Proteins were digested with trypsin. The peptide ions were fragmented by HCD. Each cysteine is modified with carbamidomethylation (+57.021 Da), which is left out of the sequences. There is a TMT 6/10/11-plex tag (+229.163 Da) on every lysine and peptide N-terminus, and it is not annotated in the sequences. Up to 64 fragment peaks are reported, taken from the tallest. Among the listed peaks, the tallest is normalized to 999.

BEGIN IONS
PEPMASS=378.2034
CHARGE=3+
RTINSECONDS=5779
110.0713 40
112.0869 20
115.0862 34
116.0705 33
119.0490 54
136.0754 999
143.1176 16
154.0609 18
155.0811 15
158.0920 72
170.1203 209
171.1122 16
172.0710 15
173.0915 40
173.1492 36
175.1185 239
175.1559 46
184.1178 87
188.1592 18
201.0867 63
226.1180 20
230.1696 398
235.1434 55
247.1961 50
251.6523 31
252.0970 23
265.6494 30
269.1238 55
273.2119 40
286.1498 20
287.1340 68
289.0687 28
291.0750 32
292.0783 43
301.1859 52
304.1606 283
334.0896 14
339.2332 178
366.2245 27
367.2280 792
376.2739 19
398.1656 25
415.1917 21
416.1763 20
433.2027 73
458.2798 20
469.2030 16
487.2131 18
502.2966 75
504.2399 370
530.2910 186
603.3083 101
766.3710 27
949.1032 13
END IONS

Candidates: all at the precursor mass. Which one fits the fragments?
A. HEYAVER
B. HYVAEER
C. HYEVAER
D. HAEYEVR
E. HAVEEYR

Best fit: B
b and y ions matched in the spectrum: 5 for A, 10 for B, 8 for C, 4 for D and 4 for E.

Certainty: confident
Identified fragments:
110.0713,imm H
112.0869,imm R-17
136.0754,imm Y
143.1176,int(VA-28)
158.0920,y1-17
171.1122,int(VA)
173.0915,int(AE-28)
175.1185,y1
184.1178,b1(2+)
201.0867,int(AE)
230.1696,intact tag
265.6494,b2(2+)
286.1498,y2-18
287.1340,y2-17
304.1606,y2
339.2332,a1
367.2280,b1
415.1917,y3-18
416.1763,y3-17
433.2027,y3
487.2131,y4-17
502.2966,a2
504.2399,y4
530.2910,b2
603.3083,y5
766.3710,y6